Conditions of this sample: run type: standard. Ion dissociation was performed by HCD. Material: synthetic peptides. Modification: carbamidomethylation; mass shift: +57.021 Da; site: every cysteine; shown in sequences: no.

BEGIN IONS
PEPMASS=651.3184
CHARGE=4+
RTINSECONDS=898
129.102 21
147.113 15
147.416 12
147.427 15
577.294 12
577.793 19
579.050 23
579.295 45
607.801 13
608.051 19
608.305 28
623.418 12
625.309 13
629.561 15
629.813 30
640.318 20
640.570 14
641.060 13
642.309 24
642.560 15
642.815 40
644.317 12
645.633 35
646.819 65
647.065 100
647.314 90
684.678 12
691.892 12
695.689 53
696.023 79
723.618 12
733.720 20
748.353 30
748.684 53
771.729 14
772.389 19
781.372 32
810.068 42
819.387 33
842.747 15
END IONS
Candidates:
1. SSDDIHNHARHSARPYTAPEVNK - 0.90
Error: +0.5 ppm
Intensity explained: 66%
Precursor neutral mass: 2601.244 Da
Peak assignments: 647.065 (prec-NH3++++), 647.314 (prec-NH3++++ isotope), 696.023 (y18+++ isotope), 646.819 (prec-H2O++++), 695.689 (y18+++), 748.684 (b20+++ isotope), 810.068 (y21+++), 819.387 (b22+++), 781.372 (b21+++), 629.813 (y22++++ isotope), 748.353 (b20+++), 608.305 (y21++++ 2nd isotope), 579.050 (y20++++), 129.102 (y1-H2O), 608.051 (y21++++ isotope), 629.561 (y22++++), 147.113 (y1), 771.729 (y20+++), 607.801 (y21++++)